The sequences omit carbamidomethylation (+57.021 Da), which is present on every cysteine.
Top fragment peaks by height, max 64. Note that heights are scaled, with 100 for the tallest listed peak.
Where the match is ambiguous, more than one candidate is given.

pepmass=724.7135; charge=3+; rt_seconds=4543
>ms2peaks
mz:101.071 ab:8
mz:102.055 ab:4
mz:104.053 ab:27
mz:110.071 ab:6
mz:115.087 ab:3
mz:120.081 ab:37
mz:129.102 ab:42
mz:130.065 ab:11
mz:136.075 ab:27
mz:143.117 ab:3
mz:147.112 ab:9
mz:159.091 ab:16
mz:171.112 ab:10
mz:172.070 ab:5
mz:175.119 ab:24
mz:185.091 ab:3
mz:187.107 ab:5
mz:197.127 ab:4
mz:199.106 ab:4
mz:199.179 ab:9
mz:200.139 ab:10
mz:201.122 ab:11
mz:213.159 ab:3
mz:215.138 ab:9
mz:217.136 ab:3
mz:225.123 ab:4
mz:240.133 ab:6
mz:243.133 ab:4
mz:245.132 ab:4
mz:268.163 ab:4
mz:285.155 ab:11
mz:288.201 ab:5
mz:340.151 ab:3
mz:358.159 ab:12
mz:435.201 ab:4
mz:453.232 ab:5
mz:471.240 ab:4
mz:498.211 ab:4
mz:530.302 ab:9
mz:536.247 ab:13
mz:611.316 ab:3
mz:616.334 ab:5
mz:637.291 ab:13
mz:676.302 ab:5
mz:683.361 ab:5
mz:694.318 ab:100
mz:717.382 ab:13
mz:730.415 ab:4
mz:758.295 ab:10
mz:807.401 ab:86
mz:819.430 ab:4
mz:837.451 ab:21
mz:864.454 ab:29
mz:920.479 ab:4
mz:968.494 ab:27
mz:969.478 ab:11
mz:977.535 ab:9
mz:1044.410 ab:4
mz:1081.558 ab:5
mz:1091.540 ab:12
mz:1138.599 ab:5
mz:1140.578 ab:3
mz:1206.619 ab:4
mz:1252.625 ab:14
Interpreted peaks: 175.119 (y1) | 435.201 (y3) | 536.247 (y4) | 637.291 (y5) | 694.318 (y6) | 807.401 (y7) | 920.479 (y8) | 1091.540 (y10) | 837.451 (b7) | 968.494 (b8) | 1081.558 (b9) | 1138.599 (b10) | 1252.625 (b11) | 683.361 (b12 2+) | 676.302 (y6-H2O) | 819.430 (b7-H2O) | 143.117 (LG-CO internal) | 171.112 (LG internal) | 172.070 (GN internal) | 201.122 (LS internal) | 217.136 (ML-CO internal) | 245.132 (ML internal) | 285.155 (LGN internal) | 102.055 (imm E) | 104.053 (imm M) | 136.075 (imm Y)
Sequence: KYLSTMLMLGNILGTTMER
Assignment confidence: high
Modified residues: none
Elemental formula: C94H162N24O28S3
Mass error: +1.6 ppm
Bonds covered: 11 of 18
Taxon: Homo sapiens

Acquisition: The sample derives from Homo sapiens. Sample details: material: ejaculated spermatozoa. The digest was prepared with trypsin. Fragmentation = HCD.